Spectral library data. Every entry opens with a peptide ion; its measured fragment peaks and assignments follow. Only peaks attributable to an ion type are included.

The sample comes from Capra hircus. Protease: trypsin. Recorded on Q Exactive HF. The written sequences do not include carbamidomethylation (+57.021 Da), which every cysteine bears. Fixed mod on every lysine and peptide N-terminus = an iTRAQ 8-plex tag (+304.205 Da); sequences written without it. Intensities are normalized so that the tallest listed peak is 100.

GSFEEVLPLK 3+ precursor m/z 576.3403
m/z: 102.055, rel: 42, label: immonium E
m/z: 305.209, rel: 30, label: intact tag
m/z: 331.229, rel: 16, label: y3++
m/z: 362.230, rel: 12, label: b1
m/z: 449.260, rel: 17, label: b2
m/z: 451.313, rel: 63, label: y1
m/z: 564.397, rel: 19, label: y2
m/z: 596.328, rel: 28, label: b3
m/z: 661.452, rel: 53, label: y3
m/z: 725.373, rel: 54, label: b4
m/z: 826.416, rel: 16, label: a5
m/z: 854.414, rel: 100, label: b5
m/z: 953.488, rel: 20, label: b6
Posterior probability: 99%

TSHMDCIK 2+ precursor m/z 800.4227
m/z: 110.071, rel: 75, label: immonium H
m/z: 225.099, rel: 28, label: SH internal
m/z: 305.210, rel: 29, label: intact tag
m/z: 406.255, rel: 61, label: b1
m/z: 438.712, rel: 75, label: b5++
m/z: 451.315, rel: 96, label: y1
m/z: 475.277, rel: 48, label: b2-H2O
m/z: 493.290, rel: 59, label: b2
m/z: 602.353, rel: 66, label: a3
m/z: 612.337, rel: 39, label: b3-H2O
m/z: 630.347, rel: 68, label: b3
m/z: 724.430, rel: 37, label: y3
m/z: 761.388, rel: 38, label: b4
m/z: 839.462, rel: 25, label: y4
m/z: 876.411, rel: 100, label: b5
m/z: 970.499, rel: 24, label: y5
m/z: 1008.448, rel: 30, label: a6
m/z: 1036.448, rel: 50, label: b6
m/z: 1107.548, rel: 28, label: y6
m/z: 1149.532, rel: 32, label: b7
m/z: 1194.590, rel: 31, label: y7
Posterior probability: 99%

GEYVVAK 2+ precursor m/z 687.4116
m/z: 136.076, rel: 16, label: immonium Y
m/z: 305.209, rel: 11, label: intact tag
m/z: 362.230, rel: 38, label: b1
m/z: 451.314, rel: 36, label: y1
m/z: 463.277, rel: 22, label: a2
m/z: 491.272, rel: 69, label: b2
m/z: 522.352, rel: 28, label: y2
m/z: 621.419, rel: 16, label: y3
m/z: 626.340, rel: 30, label: a3
m/z: 654.336, rel: 100, label: b3
m/z: 720.486, rel: 8, label: y4
m/z: 725.407, rel: 21, label: a4
m/z: 753.405, rel: 69, label: b4
m/z: 824.478, rel: 7, label: a5
m/z: 852.472, rel: 36, label: b5
m/z: 883.548, rel: 8, label: y5
m/z: 923.503, rel: 18, label: b6
Posterior probability: 99%